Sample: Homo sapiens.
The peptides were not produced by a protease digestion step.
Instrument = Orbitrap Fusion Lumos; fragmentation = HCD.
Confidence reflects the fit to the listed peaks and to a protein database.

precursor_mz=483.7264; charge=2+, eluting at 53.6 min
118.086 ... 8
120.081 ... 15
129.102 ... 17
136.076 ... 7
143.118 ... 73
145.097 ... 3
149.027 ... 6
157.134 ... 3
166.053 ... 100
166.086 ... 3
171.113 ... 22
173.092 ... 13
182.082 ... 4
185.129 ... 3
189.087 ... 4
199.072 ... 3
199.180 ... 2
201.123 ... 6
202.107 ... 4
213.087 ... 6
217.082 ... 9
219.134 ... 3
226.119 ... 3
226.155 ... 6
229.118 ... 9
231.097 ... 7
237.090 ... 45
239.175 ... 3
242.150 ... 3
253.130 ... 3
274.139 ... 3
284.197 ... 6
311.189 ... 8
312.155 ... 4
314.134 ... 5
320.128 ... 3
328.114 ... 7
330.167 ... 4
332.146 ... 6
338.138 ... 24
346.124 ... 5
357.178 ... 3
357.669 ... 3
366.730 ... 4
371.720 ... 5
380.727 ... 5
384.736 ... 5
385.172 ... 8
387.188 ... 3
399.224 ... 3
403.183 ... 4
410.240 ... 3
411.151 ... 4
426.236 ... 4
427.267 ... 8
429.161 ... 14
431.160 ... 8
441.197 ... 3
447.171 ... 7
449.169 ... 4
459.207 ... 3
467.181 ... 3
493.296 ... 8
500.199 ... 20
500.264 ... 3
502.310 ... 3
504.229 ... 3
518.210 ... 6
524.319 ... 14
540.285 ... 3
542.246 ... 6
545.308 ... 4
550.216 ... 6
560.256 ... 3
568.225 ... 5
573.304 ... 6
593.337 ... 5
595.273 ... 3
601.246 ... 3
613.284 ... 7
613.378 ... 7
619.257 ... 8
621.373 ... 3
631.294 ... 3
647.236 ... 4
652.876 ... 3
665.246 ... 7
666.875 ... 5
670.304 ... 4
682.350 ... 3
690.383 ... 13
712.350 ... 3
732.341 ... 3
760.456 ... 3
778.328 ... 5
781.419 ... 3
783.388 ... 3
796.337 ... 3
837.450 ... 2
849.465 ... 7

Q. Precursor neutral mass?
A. The calculation (m/z − 1.00728) × 2 returns 965.438 Da.

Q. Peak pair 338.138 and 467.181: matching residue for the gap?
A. The residue matching the gap of 129.043 is glutamate (E), residue mass 129.043.

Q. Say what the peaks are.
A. 143.118 (a2), 166.053 (y1), 171.113 (b2), 173.092 (y2-CH4SO), 189.087 (internal DT-CO), 199.072 (internal DT-H2O), 201.123 (internal ID-CO), 213.087 (internal TE-H2O), 217.082 (internal DT), 229.118 (internal ID), 231.097 (internal TE), 237.090 (y2), 274.139 (y3-CH4SO), 284.197 (b3), 312.155 (internal IDT-H2O), 314.134 (internal TET-H2O), 320.128 (y3-H2O), 328.114 (internal DTE-H2O), 330.167 (internal IDT), 332.146 (internal TET), 338.138 (y3), 346.124 (internal DTE), 399.224 (b4), 403.183 (y4-CH4SO), 447.171 (internal DTET), 449.169 (y4-H2O), 459.207 (internal IDTE), 467.181 (y4), 504.229 (y5-CH4SO), 550.216 (y5-H2O), 568.225 (y5), 619.257 (y6-CH4SO), 665.246 (y6-H2O), 712.350 (b7-H2O), 732.341 (y7-CH4SO), 778.328 (y7-H2O), 783.388 (b8-H2O), 796.337 (y7)

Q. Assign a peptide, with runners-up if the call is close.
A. GLIDTETAM[Oxidation], 0.99

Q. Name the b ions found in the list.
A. b2, b3 and b4.

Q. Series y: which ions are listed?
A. y1, y2, y3, y4, y5 and y7.